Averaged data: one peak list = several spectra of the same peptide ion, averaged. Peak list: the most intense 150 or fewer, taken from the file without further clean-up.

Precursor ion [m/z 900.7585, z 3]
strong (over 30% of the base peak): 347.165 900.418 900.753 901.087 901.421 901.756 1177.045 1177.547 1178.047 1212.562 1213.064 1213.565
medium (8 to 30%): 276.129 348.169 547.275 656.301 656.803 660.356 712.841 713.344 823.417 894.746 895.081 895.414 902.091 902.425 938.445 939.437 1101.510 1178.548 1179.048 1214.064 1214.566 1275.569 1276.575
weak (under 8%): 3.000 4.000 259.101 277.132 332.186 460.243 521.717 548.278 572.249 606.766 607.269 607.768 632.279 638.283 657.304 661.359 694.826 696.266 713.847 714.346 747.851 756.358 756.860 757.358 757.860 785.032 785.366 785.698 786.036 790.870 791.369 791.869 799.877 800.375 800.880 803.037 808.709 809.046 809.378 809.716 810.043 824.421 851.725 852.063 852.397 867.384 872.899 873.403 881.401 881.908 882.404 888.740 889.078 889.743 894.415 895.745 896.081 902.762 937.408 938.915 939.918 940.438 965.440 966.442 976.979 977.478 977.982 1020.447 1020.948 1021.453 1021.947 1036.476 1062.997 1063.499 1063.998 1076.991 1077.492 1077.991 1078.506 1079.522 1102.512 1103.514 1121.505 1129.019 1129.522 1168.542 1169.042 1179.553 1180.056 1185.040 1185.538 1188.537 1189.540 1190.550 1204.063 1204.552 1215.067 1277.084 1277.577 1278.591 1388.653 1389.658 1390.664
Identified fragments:
- 332.186: y3 +GQK
- 460.243: y4 +Q
- 547.275: y5 +S
- 660.356: y6 +I
- 823.417: y7 +Y
- 938.445: y8 +D
- 1101.510: y9 +Y
- 1188.537: y10 +S
- 1275.569: y11 +S
- 638.283: y11++
- 1388.653: y12 +L
- 694.826: y12++
- 976.979: y18++
- 1062.997: y20++ +GD
- 1177.045: y22++ +PM
- 785.032: y22+++
- 1212.562: y23++ +A
- 808.709: y23+++
- 851.725: y24+++ +Q(deam)
- 656.803: b13++
- 756.860: b15++ +LS
- 881.908: b17++ +SY
- 1020.948: b19++ +DY
- 1077.492: b20++ +I
- 1185.040: b22++ +SQ
- 1168.542: y22-NH3++
- 1204.063: y23-NH3++
- 259.101: b2-H2O
- 747.851: b15-H2O++
- 791.369: b16-H2O++
- 872.899: b17-H2O++
- 894.746: p-H2O+++
- 900.753: p+++
- 548.278: y5 M+1
- 657.304: b13++ M+1
- 661.359: y6 M+1
- 757.358: b15++ M+1
- 757.860: b15++ M+2
- 785.366: y22+++ M+1
- 785.698: y22+++ M+2
- 786.036: y22+++ M+3
- 791.869: b16-H2O++ M+1
- 809.046: y23+++ M+1
- 809.378: y23+++ M+2
- 809.716: y23+++ M+3
- 824.421: y7 M+1
- 852.063: y24+++ M+1
- 852.397: y24+++ M+2
- 873.403: b17-H2O++ M+1
- 882.404: b17++ M+1
- 895.081: p-H2O+++ M+1
- 895.414: p-H2O+++ M+2
- 895.745: p-H2O+++ M+3
- 901.087: p+++ M+1
- 901.421: p+++ M+2
- 901.756: p+++ M+3
- 939.437: y8 M+1
- 940.438: y8 M+2
- 977.478: y18++ M+1
- 977.982: y18++ M+2
- 1021.453: b19++ M+1
- 1021.947: b19++ M+2
- 1063.499: y20++ M+1
- 1063.998: y20++ M+2
- 1077.991: b20++ M+1
- 1078.506: b20++ M+2
- 1102.512: y9 M+1
- 1103.514: y9 M+2
- 1169.042: y22-NH3++ M+1
- 1177.547: y22++ M+1
- 1178.047: y22++ M+2
- 1178.548: y22++ M+3
- 1185.538: b22++ M+1
- 1189.540: y10 M+1
- 1190.550: y10 M+2
- 1204.552: y23-NH3++ M+1
- 1213.064: y23++ M+1
- 1213.565: y23++ M+2
- 1214.064: y23++ M+3
- 1276.575: y11 M+1
- 1277.577: y11 M+2
- 1278.591: y11 M+3
- 1389.658: y12 M+1
- 1390.664: y12 M+2
Suggested sequence: FQ(deam)APMGDGTHVAVLSSYDYISQGQK [confident]
Calculated monoisotopic mass: 2699.2537 Da
Matched intensity: 74%
Backbone bonds with an ion: 15 of 24
Taxon: Zea mays
Order not fixed by the main ion series: P4-M5, G6-D7, G8-V13, G23-K25

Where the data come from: This one is from Zea mays. Fragmentation | CID.